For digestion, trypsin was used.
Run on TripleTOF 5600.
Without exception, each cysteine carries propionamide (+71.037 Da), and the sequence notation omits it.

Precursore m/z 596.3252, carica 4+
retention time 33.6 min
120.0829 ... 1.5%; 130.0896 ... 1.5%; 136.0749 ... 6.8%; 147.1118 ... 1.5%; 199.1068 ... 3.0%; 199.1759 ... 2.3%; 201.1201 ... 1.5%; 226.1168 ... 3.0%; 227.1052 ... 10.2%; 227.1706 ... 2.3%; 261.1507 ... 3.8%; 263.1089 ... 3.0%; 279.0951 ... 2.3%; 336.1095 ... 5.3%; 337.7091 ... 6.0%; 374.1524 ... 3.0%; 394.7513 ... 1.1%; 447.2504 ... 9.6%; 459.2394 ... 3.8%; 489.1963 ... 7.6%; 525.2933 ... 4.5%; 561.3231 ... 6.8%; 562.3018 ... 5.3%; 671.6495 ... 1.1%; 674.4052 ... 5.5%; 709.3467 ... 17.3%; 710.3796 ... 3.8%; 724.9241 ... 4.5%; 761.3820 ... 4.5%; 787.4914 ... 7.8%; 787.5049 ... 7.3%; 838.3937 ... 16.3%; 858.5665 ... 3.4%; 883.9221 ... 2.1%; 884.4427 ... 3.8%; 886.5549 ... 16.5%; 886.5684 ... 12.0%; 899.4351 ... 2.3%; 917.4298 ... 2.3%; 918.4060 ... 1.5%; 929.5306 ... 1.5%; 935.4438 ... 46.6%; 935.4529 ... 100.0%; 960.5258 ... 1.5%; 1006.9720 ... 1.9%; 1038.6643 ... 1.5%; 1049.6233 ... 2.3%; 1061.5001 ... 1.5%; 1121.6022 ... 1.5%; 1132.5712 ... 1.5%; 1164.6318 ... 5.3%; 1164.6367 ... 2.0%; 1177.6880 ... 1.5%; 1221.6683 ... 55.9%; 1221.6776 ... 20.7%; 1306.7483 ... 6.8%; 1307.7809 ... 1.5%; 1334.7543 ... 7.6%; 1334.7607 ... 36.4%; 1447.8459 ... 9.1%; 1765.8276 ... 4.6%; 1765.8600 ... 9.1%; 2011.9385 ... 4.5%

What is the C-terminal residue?
Lysine, written K.

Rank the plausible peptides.
GLRPHLLVYDGLIPEFDSVNK [99%]

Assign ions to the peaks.
y8 = 935.44, b12 = 1334.76, b11 = 1221.68, y6 = 709.35, y7 = 838.39, b8 = 886.57, y4 = 447.25, b13 = 1447.85, b7 = 787.49, int. PEFD = 489.20, Imm-Y = 136.07, b5 = 561.32, b6^2 = 337.71, b6 = 674.41, y2 = 261.15, a8 = 858.57, int. YD = 279.10, y8-18 = 917.43, b9 = 1049.62, b10 = 1164.64, Imm-F = 120.08, y1 = 147.11, y8-17 = 918.41

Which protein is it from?
Phospholysine phosphohistidine inorganic pyrophosphate phosphatase (A0A8P4G1F3), residues 97 to 117; it is shared, with other genes numbering 1.